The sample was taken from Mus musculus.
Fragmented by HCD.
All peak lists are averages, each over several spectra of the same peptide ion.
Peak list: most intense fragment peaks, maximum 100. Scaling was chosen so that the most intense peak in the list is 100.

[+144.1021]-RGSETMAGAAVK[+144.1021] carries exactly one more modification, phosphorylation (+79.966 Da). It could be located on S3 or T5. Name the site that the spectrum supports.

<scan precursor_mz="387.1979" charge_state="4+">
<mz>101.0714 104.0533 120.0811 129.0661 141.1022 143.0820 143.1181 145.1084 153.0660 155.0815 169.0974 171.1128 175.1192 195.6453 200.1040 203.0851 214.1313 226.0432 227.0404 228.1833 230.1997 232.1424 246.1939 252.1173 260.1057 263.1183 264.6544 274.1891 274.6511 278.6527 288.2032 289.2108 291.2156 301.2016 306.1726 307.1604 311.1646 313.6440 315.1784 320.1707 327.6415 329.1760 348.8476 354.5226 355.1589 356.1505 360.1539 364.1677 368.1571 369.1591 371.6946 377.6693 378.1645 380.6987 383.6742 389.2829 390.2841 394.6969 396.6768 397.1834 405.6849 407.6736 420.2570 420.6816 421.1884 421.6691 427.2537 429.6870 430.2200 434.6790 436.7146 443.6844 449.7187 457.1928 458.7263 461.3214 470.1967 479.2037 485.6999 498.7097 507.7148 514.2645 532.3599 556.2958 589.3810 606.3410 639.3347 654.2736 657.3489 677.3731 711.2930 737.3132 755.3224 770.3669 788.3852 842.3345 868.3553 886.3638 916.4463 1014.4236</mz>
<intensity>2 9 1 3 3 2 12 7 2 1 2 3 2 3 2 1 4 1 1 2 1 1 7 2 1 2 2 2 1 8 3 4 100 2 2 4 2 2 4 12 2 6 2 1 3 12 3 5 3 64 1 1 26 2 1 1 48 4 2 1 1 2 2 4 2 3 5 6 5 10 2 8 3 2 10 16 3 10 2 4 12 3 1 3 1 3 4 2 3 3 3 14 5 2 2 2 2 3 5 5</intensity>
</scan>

With the modification at S3, the peptide reads [+144.1021]-RGS[+79.9663]ETMAGAAVK[+144.1021]. Take b(3)++ at 263.1183, b(4)++ at 327.6415 and b(4) at 654.2736: this evidence fits S3 and not T5.

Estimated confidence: confident, 99%
Peak identities:
291.2156 y(1)
369.1591 b(5)-H2O++
390.2841 y(2)
378.1645 b(5)++
461.3214 y(3)
737.3132 b(5)-H2O
507.7148 b(8)++
143.1181 int AV-CO
434.6790 b(6)-H2O++
458.7263 b(8)-H3PO4++
479.2037 b(7)++
104.0533 imm. M
443.6844 b(6)++
278.6527 b(4)-H3PO4++
145.1084 whole tag
329.1760 b(5)-H3PO4++
916.4463 b(8)-H3PO4
1014.4236 b(8)
755.3224 b(5)
427.2537 b(3)-H3PO4
430.2200 b(7)-H3PO4++
498.7097 b(8)-H2O++
394.6969 b(6)-H3PO4++
214.1313 b(3)-H3PO4++
886.3638 b(6)
470.1967 b(7)-H2O++
195.6453 y(2)++
129.0661 int AG
556.2958 b(4)-H3PO4
657.3489 b(5)-H3PO4
171.1128 int AV
868.3553 b(6)-H2O
101.0714 int AG-CO
263.1183 b(3)++
654.2736 b(4)
327.6415 b(4)++
200.1040 int AGA
788.3852 b(6)-H3PO4
274.1891 y(1)-NH3
143.0820 int AA
260.1057 int MAG
532.3599 y(4)
203.0851 int MA
589.3810 y(5)